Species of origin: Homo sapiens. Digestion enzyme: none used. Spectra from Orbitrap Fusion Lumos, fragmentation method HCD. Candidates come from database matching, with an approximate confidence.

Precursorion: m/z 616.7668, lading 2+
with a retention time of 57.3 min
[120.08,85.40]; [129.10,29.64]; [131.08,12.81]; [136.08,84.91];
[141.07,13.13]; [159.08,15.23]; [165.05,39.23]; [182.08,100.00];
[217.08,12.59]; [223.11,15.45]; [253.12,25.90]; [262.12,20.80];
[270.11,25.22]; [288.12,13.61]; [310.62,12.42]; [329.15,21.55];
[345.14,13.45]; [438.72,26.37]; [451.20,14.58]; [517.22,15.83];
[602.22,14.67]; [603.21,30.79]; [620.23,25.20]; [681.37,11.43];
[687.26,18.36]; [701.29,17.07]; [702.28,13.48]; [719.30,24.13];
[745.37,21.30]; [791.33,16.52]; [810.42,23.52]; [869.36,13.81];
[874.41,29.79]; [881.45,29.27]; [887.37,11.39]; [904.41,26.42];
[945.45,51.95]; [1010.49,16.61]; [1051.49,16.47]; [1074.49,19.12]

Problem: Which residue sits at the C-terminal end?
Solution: Tyrosine, Y.

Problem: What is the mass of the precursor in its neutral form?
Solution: In daltons, 1231.519, from (m/z − 1.00728) × 2.

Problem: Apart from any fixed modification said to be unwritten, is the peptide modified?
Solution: Yes. Modification(s): oxidation on M5.

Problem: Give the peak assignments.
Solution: y1 182.08, y2 253.12, b3 345.14, b5 620.23, b6 719.30, b5-18 602.22, b5-17 603.21, b6-18 701.29, b6-17 702.28, TD internal 217.08, FN internal 262.12, imm. F 120.08, imm. Y 136.08

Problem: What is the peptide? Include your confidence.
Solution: QTDQM(+15.99)VFNAY (prob. 99%)
Probable second peptide in the scan: ASEAEM(+15.99)RLFY [z=2] - b2 159.08, b3 288.12, y2 329.15, y5 745.37, b7 791.33, y6 874.41, b8 904.41, y7 945.45, b9 1051.49, y8 1074.49